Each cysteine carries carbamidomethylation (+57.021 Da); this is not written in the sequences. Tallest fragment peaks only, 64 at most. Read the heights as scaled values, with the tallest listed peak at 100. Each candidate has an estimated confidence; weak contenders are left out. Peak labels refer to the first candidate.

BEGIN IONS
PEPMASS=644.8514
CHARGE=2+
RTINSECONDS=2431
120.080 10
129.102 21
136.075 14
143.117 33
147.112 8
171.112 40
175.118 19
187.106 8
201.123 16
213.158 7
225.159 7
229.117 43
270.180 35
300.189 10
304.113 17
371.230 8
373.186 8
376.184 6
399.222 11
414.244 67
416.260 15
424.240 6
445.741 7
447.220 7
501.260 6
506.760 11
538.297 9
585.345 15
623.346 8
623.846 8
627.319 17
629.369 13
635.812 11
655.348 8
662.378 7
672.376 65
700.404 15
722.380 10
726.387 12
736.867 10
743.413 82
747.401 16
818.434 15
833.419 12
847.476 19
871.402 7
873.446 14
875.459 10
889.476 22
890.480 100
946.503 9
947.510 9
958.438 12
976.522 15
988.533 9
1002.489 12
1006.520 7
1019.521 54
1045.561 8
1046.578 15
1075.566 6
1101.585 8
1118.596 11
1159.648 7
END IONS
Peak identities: 175.12 -> y1 +R, 414.24 -> y4 +PAA, 585.35 -> y5 +K(carb), 672.38 -> y6 +S, 743.41 -> y7 +A, 890.48 -> y8 +F, 445.74 -> y8++, 1019.52 -> y9 +E, 1118.60 -> y10 +V, 171.11 -> b2 +GI, 270.18 -> b3 +V, 399.22 -> b4 +E, 875.46 -> b8, 655.35 -> y6-NH3, 726.39 -> y7-NH3, 873.45 -> y8-NH3, 1002.49 -> y9-NH3, 501.26 -> y9-H2O++, 143.12 -> a2, 371.23 -> a4, 201.12 -> VE-CO internal, 213.16 -> IV internal, 229.12 -> VE internal, 376.18 -> VEF internal, 447.22 -> VEFA internal, 120.08 -> immonium F
Peptide: GIVEFASK(carb)PAAR - very likely
Mods: carbamylation on K8 | Formula: C57H93N17O17 | Precursor mass error: -4.1 ppm | Explained intensity: 62% | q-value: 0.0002 | Organism: Homo sapiens | Stretches of unproven order: G1-I2, P9-A11

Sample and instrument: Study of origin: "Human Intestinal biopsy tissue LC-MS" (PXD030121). Sampled organism(s): Homo sapiens. Sample details: material: colon biopsy tissue; clinical group: severe ulcerative colitis; treatment: none (no infliximab history). The proteins underwent trypsin digestion. Instrument and fragmentation method: Orbitrap Exploris 480, HCD.